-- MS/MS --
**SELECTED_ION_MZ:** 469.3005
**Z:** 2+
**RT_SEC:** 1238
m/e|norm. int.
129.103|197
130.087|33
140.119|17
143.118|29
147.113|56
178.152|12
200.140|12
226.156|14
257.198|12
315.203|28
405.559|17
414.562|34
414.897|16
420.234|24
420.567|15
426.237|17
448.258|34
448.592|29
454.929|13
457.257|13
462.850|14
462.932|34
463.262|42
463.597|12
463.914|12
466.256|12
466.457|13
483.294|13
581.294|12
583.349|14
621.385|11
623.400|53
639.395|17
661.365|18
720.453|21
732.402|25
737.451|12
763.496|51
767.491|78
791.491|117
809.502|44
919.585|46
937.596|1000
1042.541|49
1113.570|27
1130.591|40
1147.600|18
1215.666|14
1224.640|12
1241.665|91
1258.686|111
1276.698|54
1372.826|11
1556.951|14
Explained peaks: 147.113 [y1], 315.203 [y3], 483.294 [y5], 639.395 [y6], 767.491 [y7], 623.400 [b6], 720.453 [b7], 791.491 [b8], 129.103 [y1-H2O], 130.087 [y1-NH3], 200.140 [y2-H2O], 143.118 [a2], 763.496 [a8], 937.596 [precursor]
Matches:
  AVKRPAPAK | 99%
Elemental formula: C42H76N14O10 | Explained intensity: 62% | Species: Homo sapiens

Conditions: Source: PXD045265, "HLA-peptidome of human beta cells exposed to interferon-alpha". The material is from Homo sapiens. Sample conditions: strain: ECN90 beta-cell line; material: pancreatic beta cells; treatment: interferon-alpha; fraction: even HPLC fractions pool. These are peptides measured without any protease digest. Instrument used: Q Exactive HF.